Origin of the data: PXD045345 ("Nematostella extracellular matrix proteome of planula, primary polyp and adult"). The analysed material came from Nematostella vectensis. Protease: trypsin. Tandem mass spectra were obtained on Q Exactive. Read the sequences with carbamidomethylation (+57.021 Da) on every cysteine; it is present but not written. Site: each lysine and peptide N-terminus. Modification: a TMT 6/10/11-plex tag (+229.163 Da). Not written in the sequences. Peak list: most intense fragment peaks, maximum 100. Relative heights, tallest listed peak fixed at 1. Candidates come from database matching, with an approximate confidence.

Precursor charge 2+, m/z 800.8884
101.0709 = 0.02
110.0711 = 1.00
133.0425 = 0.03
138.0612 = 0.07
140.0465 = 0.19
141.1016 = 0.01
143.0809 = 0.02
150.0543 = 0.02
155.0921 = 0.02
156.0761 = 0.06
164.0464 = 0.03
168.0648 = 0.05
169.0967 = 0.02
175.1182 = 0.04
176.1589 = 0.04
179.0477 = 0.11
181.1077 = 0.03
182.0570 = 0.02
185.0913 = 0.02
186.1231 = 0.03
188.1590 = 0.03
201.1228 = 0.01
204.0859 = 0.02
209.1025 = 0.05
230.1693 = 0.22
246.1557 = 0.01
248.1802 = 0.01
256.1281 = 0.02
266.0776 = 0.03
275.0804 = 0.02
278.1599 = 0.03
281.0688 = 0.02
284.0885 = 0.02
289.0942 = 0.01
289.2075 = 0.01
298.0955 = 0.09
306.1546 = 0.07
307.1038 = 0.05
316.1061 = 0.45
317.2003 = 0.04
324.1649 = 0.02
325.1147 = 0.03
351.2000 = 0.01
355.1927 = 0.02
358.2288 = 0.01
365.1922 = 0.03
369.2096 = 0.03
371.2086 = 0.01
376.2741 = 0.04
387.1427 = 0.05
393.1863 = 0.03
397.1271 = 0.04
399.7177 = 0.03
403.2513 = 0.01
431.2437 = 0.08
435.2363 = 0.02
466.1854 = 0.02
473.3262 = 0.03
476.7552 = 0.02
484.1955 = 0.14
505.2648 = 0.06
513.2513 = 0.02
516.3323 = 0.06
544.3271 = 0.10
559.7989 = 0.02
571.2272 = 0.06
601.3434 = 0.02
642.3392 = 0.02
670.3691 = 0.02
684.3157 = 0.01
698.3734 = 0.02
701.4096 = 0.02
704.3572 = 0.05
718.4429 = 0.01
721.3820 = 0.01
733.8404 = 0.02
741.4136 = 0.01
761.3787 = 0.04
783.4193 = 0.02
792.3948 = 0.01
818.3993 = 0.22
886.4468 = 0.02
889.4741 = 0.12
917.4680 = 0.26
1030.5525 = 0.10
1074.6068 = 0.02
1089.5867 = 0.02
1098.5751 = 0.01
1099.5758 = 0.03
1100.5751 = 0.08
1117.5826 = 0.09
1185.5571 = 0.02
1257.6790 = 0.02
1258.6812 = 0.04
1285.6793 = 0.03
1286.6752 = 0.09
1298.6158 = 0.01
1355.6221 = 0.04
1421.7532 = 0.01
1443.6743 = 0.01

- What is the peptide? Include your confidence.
  SNICGGVISPAHC
Confidence: very high, 99%
Runners-up: none in contention

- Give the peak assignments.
  - immonium H, 110.0711
- immonium C(cam), 133.0425
- PA-28 internal, 141.1016
- PA internal, 169.0967
- y1, 179.0477
- AH-28 internal, 181.1077
- SP internal, 185.0913
- IS internal, 201.1228
- AH internal, 209.1025
- cleaved tag, 230.1693
- SPA internal, 256.1281
- CGG internal, 275.0804
- a1, 289.2075
- y2-18, 298.0955
- PAH internal, 306.1546
- y2, 316.1061
- b1, 317.2003
- ISPA internal, 369.2096
- y3, 387.1427
- SPAH internal, 393.1863
- a2, 403.2513
- b2, 431.2437
- y4-18, 466.1854
- y4, 484.1955
- a3, 516.3323
- b3, 544.3271
- y5, 571.2272
- y6, 684.3157
- b4, 704.3572
- b5, 761.3787
- b6, 818.3993
- a7, 889.4741
- b7, 917.4680
- b8, 1030.5525
- a9, 1089.5867
- b9-18, 1099.5758
- b9, 1117.5826
- a11, 1257.6790
- b11, 1285.6793

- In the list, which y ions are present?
  y1, y2, y3, y4, y5 and y6.

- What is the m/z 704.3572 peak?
  m/z 704.3572 is labelled b4, which refers to the first 4 residues (SNIC), charge 1+.

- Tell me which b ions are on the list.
  b1, b2, b3, b4, b5, b6, b7, b8, b9 and b11.